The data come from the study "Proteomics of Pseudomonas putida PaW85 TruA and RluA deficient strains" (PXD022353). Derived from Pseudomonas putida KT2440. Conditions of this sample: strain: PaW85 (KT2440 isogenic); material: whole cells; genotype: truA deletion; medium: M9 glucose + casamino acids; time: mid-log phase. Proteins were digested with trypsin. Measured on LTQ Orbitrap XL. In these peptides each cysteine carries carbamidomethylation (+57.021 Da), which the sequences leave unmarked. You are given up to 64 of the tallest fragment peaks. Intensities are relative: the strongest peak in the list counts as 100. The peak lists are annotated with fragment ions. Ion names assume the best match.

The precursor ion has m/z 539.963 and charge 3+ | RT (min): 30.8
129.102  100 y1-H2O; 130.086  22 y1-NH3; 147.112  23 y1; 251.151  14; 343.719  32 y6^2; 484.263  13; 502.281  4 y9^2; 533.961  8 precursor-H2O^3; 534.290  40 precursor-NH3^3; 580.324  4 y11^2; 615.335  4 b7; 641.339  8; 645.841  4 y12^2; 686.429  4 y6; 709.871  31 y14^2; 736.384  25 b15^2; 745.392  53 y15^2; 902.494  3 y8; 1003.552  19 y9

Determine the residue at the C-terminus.
Lysine (K).

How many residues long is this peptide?
Residues: 16.

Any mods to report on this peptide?
No, there is none to report.

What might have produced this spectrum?
KAGAMGVTTDGRPTKK
Certainty: 99%

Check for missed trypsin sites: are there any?
Yes, 2: after K1 and K15.